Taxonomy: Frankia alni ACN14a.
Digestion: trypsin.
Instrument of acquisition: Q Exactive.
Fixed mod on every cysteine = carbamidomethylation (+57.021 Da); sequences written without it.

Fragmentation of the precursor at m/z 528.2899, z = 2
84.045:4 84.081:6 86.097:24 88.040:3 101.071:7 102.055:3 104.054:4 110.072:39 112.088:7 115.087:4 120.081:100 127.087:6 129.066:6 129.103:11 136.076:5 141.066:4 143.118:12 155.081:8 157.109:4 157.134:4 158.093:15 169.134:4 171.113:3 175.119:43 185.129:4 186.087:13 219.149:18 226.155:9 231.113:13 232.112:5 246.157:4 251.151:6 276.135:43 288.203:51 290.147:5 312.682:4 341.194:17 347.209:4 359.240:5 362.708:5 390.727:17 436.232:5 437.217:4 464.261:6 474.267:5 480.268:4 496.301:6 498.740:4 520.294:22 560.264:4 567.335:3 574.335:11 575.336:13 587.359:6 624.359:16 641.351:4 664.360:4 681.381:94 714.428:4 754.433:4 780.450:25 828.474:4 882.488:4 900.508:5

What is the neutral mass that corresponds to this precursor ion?
First m/z − 1.00728, then × 2: 1054.565 Da.

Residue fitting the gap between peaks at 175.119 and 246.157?
Gap of 71.038 observed, consistent with residue mass 71.037 for alanine (A).

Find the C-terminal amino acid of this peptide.
R (arginine).

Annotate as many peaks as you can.
  175.119 y1
  246.157 y2
  359.240 y3
  496.301 y4
  567.335 y5
  624.359 y6
  312.682 y6^2
  681.381 y7
  341.194 y7^2
  780.450 y8
  390.727 y8^2
  464.261 y9^2
  129.066 b2
  276.135 b3
  157.109 y1-18
  158.093 y1-17
  664.360 y7-17
  101.071 a2
  157.134 int. LA-28
  185.129 int. LA
  186.087 int. GGA
  251.151 int. HL
  86.097 immonium L/I
  110.072 immonium H
  112.088 immonium R-17
  120.081 immonium F

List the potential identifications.
- GAFVGGAHLAR - near certain, 99%
Looks chimeric with: RWVAQIQR [z=2] - b5 641.351, y6 714.428, b6 754.433, y7 900.508